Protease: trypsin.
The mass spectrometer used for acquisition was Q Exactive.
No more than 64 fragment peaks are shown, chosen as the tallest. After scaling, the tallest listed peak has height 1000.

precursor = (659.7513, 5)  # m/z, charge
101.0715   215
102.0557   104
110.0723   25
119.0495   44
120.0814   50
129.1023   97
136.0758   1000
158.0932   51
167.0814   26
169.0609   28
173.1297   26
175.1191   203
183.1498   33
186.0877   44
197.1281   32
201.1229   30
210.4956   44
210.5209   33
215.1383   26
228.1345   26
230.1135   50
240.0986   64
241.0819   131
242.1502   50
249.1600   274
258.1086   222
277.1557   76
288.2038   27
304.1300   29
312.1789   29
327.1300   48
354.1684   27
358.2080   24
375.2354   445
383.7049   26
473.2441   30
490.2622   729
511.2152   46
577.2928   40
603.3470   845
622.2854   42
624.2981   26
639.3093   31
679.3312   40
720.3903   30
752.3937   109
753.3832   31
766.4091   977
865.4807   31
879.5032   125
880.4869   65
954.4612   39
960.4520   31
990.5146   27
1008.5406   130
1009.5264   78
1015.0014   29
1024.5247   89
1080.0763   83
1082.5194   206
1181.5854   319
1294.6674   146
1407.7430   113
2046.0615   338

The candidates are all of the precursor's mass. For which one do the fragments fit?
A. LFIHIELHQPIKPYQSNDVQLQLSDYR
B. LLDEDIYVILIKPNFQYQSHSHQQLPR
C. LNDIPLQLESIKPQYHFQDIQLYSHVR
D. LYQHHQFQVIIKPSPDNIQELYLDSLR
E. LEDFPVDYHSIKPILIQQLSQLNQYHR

Best fit: D

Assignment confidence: 0.99
Assigned peaks:
136.0758  imm. Y
766.4091  y6+
603.3470  y5+
490.2622  y4+
375.2354  y3+
2046.0615  b17+
1181.5854  b9+
249.1600  a2+
258.1086  internal QE
101.0715  imm. Q
1082.5194  b8+
175.1191  y1+
1294.6674  b10+
1008.5406  y8+
879.5032  y7+
1407.7430  b11+
102.0557  imm. E
1080.0763  b18++
277.1557  b2+
240.0986  internal QE-H2O
158.0932  y1-NH3+
242.1502  internal IQ
230.1135  internal QE-CO
120.0814  imm. F
327.1300  internal PDN
511.2152  internal PSPDN
679.3312  b5+
954.4612  b7+
201.1229  internal SL
720.3903  b18+++
288.2038  y2+
383.7049  y6++
228.1345  internal QV
624.2981  internal PSPDNI
173.1297  internal SL-CO
110.0723  imm. H
358.2080  y3-NH3+